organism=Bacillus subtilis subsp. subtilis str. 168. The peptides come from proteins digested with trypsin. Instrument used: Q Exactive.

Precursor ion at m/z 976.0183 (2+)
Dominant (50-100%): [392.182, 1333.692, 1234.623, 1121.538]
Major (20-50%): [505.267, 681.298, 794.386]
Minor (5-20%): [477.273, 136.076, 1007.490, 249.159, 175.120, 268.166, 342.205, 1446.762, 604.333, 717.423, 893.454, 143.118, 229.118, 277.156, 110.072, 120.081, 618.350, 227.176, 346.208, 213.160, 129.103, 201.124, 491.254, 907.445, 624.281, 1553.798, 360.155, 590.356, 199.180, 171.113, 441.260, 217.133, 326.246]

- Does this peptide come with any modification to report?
  No, there is none to report.

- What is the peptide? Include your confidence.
  IYDLIVLNNVLGGSMSSR
P(correct): 99%

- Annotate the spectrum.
  175.120 (y1), 624.281 (y6), 681.298 (y7), 794.386 (y8), 893.454 (y9), 1007.490 (y10), 1121.538 (y11), 1234.623 (y12), 1333.692 (y13), 1446.762 (y14), 277.156 (b2), 392.182 (b3), 505.267 (b4), 618.350 (b5), 717.423 (b6), 249.159 (a2), 477.273 (a4), 590.356 (a5), 143.118 (internal-LG-CO), 171.113 (internal-LG), 199.180 (internal-LI-CO), 201.124 (internal-DL-CO), 213.160 (internal-IV), 227.176 (internal-LI), 229.118 (internal-DL), 326.246 (internal-LIV), 342.205 (internal-DLI), 136.076 (imm Y)

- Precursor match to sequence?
  The computed m/z is 976.0195; the error is therefore -1.2 ppm.

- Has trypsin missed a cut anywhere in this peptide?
  Missed cleavages: none.

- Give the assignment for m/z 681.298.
  That's y7 at m/z 681.298, in other words the last 7 residues (GGSMSSR), charge 1+.

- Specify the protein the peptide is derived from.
  Uncharacterized zinc protease YmxG (ymxG, Q04805), residues 251 to 268.